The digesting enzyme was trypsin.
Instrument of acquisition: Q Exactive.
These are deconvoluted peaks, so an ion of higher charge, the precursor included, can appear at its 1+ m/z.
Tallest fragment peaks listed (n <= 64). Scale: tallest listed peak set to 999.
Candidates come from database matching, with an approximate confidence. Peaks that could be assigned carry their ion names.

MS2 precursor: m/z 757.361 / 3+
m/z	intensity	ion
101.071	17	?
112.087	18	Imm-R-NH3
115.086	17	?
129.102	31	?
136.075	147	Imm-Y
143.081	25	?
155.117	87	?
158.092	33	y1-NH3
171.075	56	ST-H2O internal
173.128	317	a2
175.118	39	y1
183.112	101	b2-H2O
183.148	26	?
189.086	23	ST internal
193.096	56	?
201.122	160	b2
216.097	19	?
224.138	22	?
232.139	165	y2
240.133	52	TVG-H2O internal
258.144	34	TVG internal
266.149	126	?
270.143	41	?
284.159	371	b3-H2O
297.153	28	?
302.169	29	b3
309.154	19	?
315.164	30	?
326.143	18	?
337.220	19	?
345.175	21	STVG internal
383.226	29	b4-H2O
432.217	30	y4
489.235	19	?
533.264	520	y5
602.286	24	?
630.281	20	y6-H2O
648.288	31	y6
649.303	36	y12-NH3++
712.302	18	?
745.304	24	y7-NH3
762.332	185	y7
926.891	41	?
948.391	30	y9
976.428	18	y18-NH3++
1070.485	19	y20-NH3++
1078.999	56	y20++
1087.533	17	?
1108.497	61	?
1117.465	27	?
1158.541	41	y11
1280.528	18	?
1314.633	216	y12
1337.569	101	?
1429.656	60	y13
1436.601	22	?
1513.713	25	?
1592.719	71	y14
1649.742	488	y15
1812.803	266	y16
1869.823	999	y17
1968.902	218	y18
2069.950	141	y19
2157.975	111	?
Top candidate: ISTVGYGYDRPIADNN(+0.98)TAEGR (high, 98%)
Calculated mass: 2269.0611 Da | Matched intensity: 83% | Backbone bonds with an ion: 17 of 20 | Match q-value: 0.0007 | Residues whose order the peaks leave open: P11-I12, A13-D14, A18-E19